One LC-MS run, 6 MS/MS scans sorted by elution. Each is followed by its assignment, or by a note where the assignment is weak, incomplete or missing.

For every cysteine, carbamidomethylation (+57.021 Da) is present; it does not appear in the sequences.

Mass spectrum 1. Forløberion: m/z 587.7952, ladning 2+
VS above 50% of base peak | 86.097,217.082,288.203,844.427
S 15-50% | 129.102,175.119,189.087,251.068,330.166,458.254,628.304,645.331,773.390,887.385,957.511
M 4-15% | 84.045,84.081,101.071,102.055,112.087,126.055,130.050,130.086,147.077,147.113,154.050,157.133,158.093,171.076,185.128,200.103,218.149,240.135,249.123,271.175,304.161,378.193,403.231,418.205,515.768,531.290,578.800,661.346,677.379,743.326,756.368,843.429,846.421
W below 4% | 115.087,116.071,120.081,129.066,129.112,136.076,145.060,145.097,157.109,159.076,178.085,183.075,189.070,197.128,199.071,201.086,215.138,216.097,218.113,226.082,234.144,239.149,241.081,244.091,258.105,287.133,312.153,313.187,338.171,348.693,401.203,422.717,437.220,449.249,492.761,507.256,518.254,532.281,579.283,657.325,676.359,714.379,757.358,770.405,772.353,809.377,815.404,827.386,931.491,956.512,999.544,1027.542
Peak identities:
y1	175.119
y2	304.161
y3	418.205
y4	531.290
y5	645.331
y6	773.390
y7	844.427
y7 2+	422.717
y8	957.511
b2	217.082
b3	330.166
b4	401.203
y1-H2O	157.109
y1-NH3	158.093
y2-NH3	287.133
y5-NH3	628.304
y6-NH3	756.368
y6-H2O 2+	378.193
b2-H2O	199.071
b3-H2O	312.153
a2	189.087
internal IA-CO	157.133
internal IA	185.128
internal AQ	200.103
internal NE-CO	216.097
internal NE-H2O	226.082
internal NE	244.091
internal IAQ	313.187
imm E-H2O	84.045
imm L/I	86.097
imm Q	101.071
imm E	102.055
imm R-NH3	112.087
imm R	129.112
Interpretation: SEIAQNLNER selected as M+1
Match probability: 90%
Calculated mass: 1172.5786 Da
Matched intensity: 54%
Neutral mass: 1173.576 Da (M+1 peak)

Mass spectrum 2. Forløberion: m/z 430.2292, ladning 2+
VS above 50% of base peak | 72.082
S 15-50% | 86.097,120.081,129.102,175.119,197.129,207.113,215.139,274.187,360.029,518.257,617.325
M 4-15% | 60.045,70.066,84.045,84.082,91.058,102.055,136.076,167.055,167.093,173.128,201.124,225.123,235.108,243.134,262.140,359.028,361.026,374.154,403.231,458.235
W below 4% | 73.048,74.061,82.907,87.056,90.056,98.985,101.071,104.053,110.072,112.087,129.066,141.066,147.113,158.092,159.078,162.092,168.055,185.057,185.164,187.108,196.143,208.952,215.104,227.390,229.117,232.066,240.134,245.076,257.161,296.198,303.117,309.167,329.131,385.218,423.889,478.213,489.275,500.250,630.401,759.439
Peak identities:
y1	175.119
y2	274.187
y3	403.231
y4	518.257
y5	617.325
y5 2+	309.167
b2	243.134
y1-NH3	158.092
y2-NH3	257.161
y3-H2O	385.218
y4-H2O	500.250
b2-H2O	225.123
a1	102.055
a2	215.139
internal VD-CO	187.108
internal EV-CO	201.124
internal VD	215.104
internal EV	229.117
internal DE	245.076
imm V	72.082
imm E-H2O	84.045
imm L/I	86.097
imm R-NH3	112.087
Interpretation: ELVDEVR
Match probability: 85%
Other contenders: none of these [15%]
Calculated mass: 858.4447 Da
Matched intensity: 58%
Protein: Biosynthetic arginine decarboxylase (speA, Q1D8R4)
Position in protein: 73-79
Taxon: Myxococcus xanthus
Neutral mass: 858.444 Da

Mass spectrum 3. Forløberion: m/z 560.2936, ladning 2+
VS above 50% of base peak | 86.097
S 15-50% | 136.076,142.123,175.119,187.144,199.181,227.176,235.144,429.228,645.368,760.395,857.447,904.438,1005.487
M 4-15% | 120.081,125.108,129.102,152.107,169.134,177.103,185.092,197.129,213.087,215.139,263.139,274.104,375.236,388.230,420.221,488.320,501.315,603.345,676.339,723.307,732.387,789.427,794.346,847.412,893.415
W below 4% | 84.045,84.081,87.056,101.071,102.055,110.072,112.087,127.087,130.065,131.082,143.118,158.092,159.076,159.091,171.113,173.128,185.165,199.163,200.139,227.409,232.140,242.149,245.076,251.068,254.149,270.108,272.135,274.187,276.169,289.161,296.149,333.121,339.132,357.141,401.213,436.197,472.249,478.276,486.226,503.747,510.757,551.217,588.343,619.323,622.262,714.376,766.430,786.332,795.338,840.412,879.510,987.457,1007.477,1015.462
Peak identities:
y1	175.119
y2	276.169
y3	436.197
y5	622.262
y6	723.307
y7	794.346
y8	893.415
b2	227.176
y1-NH3	158.092
a2	199.181
imm L/I	86.097
imm R-NH3	112.087
Interpretation: LLVATADCTR
Match probability: 98%
Calculated mass: 1118.5754 Da
Matched intensity: 26%
Protein: Alpha-2-macroglobulin domain-containing protein (MXAN_0813, Q1DE47)
Position in protein: 468-477
Taxon: Myxococcus xanthus
Neutral mass: 1118.573 Da
Further peaks fit a co-eluting peptide: LTGDEDLTVR [z=2] - b2 215.139, y2 274.187, y3 375.236, y4 488.320, y5 603.345, y6 732.387, y7 847.412, y8 904.438, y9 1005.487

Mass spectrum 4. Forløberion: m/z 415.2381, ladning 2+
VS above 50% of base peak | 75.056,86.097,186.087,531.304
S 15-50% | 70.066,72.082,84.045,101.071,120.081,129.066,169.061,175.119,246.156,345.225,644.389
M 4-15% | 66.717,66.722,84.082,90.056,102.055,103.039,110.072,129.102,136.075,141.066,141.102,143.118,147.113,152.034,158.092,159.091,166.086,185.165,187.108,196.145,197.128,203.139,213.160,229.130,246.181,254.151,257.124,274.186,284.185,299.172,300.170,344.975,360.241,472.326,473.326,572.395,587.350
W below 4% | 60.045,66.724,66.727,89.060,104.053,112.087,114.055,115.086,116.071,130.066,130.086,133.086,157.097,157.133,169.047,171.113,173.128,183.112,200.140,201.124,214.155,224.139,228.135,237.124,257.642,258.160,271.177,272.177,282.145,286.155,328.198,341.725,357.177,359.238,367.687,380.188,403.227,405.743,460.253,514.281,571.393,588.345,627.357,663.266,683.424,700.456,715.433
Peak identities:
y1	175.119
y2	246.156
y3	345.225
y4	531.304
y5	644.389
b2	186.087
b3	299.172
y2-NH3	229.130
y3-NH3	328.198
y4-NH3	514.281
y4-NH3 2+	257.642
y5-NH3	627.357
b2-NH3	169.061
b3-NH3	282.145
a2	158.092
a3	271.177
internal VA-CO	143.118
internal VA	171.113
internal WV-CO	258.160
internal LW-CO	272.177
internal WV	286.155
internal LW	300.170
imm V	72.082
imm Q-NH3	84.045
imm L/I	86.097
imm Q	101.071
imm R-NH3	112.087
imm W	159.091
Interpretation: GQLWVAR
Match probability: 85%
Other contenders: none of these [15%]
Calculated mass: 828.4606 Da
Matched intensity: 58%
Protein: Uncharacterized protein (MXAN_1365, Q1DCK1)
Position in protein: 1060-1066
Taxon: Myxococcus xanthus
Neutral mass: 828.462 Da

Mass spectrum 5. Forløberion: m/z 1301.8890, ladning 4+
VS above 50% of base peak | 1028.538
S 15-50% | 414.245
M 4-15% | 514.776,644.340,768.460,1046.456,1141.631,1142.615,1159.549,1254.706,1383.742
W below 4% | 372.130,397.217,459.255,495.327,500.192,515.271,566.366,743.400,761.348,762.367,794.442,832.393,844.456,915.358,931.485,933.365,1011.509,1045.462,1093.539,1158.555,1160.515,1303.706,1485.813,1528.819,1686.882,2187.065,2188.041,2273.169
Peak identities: none made
Interpretation: no peptide assigned
Neutral mass: 5203.527 Da

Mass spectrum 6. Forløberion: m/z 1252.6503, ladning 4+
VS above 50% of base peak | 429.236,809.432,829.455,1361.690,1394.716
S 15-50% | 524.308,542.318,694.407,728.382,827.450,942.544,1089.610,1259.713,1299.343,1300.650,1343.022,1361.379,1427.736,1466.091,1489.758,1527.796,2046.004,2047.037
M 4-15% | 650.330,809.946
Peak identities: none made
Interpretation: no peptide assigned
Neutral mass: 5006.572 Da

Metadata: Species of origin: Myxococcus xanthus DK 1622. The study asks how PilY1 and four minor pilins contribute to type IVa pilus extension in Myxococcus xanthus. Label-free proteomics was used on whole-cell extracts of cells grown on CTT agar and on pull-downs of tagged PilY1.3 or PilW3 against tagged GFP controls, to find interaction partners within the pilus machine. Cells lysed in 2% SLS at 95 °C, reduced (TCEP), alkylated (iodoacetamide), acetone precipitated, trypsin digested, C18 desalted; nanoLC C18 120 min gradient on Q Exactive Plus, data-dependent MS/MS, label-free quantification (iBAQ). Conditions of this sample: strain: DK1622 derivative. For digestion, trypsin was used.